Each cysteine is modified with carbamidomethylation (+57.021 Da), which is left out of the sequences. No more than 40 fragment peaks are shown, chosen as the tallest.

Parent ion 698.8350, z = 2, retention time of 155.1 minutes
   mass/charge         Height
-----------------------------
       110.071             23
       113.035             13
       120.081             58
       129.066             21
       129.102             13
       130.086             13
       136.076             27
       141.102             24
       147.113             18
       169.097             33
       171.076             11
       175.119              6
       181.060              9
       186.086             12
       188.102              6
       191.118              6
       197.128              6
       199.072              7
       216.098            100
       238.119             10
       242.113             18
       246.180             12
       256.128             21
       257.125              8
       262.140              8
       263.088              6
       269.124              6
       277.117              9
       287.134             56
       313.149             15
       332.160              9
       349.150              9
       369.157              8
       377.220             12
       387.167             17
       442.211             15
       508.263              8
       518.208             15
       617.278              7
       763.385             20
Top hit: TNAAFEPASMMVK, 99%
Elemental formula: C60H97N15O19S2
Calculated monoisotopic mass: 1395.6527 Da
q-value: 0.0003
Precursor neutral mass: 1395.655 Da
Specificity: one end was not made by the enzyme
Stretches of unproven order: T1-N2, A4-E6, P7-S9
Fragment matches:
216.098  b2
120.081  imm F
287.134  b3
169.097  internal PA
141.102  internal PA-CO
256.128  internal PAS
763.385  y7
147.113  y1
387.167  internal PASM
518.208  internal PASMM
130.086  y1-NH3
129.102  y1-H2O
186.086  internal NA
246.180  y2
377.220  y3
238.119  internal PAS-H2O
277.117  internal FE
508.263  y4
257.125  internal NAA
617.278  internal PASMMV
199.072  b2-NH3
269.124  b3-H2O
263.088  internal MM
188.102  a2

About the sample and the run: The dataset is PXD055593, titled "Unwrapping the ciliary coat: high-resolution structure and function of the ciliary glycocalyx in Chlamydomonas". The specimen is from Chlamydomonas reinhardtii. Sample conditions: strain: M32; genotype: wild type; material: isolated cilia. The proteins were cleaved with trypsin. Fragmentation was carried out by HCD, with Q Exactive HF as the instrument.